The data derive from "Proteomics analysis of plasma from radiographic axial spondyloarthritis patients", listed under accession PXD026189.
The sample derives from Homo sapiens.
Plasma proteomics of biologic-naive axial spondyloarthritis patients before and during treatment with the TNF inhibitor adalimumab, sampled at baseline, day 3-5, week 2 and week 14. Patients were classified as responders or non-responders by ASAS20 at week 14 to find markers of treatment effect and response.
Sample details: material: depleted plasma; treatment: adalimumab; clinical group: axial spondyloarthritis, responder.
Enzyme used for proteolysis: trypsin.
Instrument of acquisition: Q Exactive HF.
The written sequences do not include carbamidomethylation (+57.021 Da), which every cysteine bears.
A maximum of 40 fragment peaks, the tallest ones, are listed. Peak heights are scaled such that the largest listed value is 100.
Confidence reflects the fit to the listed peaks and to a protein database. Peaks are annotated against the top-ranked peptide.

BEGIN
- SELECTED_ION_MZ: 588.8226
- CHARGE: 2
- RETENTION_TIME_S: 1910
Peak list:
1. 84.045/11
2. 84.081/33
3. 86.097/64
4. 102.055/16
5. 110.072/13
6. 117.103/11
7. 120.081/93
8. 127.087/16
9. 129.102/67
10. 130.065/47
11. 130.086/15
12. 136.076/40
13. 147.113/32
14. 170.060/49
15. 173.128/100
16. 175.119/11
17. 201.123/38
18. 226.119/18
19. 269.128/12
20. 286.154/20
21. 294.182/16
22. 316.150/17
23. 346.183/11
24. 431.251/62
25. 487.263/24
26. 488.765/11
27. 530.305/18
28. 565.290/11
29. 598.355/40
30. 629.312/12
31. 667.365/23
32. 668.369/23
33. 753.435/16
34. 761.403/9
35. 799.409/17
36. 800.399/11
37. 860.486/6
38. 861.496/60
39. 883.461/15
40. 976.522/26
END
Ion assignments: 147.113 is y1; 294.182 is y2; 861.496 is y7; 431.251 is y7^2; 976.522 is y8; 488.765 is y8^2; 201.123 is b2; 316.150 is b3; 883.461 is b8; 129.102 is y1-H2O; 130.086 is y1-NH3; 173.128 is a2; 84.081 is immonium K-NH3; 86.097 is immonium L/I; 120.081 is immonium F
Best hit: SLN(+0.98)PNRVTFK
Confidence: 65%
Lower-ranked matches: other (confidence 35%)
Neutral mass: 1175.631 Da